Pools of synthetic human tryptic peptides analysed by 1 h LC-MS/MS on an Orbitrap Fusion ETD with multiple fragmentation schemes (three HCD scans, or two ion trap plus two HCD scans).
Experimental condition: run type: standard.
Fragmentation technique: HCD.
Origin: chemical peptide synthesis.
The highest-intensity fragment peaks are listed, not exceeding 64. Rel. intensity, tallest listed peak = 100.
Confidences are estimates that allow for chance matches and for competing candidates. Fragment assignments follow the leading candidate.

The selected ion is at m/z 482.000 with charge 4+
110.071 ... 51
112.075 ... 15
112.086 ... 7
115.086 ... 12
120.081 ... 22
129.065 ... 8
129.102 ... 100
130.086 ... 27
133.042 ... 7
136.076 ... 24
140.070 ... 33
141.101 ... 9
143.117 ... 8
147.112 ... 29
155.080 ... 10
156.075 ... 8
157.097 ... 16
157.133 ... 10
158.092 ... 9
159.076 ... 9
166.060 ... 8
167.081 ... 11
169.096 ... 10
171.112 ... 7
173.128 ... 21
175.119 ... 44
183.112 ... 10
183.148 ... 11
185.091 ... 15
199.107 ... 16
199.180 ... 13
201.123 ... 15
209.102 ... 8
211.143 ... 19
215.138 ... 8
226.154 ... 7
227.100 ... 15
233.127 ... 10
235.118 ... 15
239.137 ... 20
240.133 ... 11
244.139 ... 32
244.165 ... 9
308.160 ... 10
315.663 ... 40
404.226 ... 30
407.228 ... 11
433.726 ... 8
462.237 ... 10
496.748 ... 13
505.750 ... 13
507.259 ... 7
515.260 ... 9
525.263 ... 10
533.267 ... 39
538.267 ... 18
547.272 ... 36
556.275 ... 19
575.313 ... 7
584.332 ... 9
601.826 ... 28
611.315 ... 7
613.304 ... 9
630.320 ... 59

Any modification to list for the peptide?
No, none.

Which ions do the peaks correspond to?
175.119 y1+, 404.226 y3+, 533.267 y4+, 630.320 y5+, 315.663 y5++, 185.091 b2+, 433.726 b8++, 462.237 b9++, 505.750 b10++, 556.275 b11++, 158.092 y1-NH3+, 515.260 y4-H2O+, 167.081 b2-H2O+, 496.748 b10-H2O++, 547.272 b11-H2O++, 157.097 a2+, 110.071 imm. H, 112.086 imm. R-NH3

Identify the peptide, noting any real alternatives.
* SPLTSRHSGSTLAPEQTR | firm

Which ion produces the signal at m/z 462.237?
m/z 462.237 is assigned as b9++, that is, the first 9 residues (SPLTSRHSG), charge 2+.

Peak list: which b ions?
b2, b8, b9, b10 and b11.

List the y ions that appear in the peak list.
y1, y3, y4 and y5.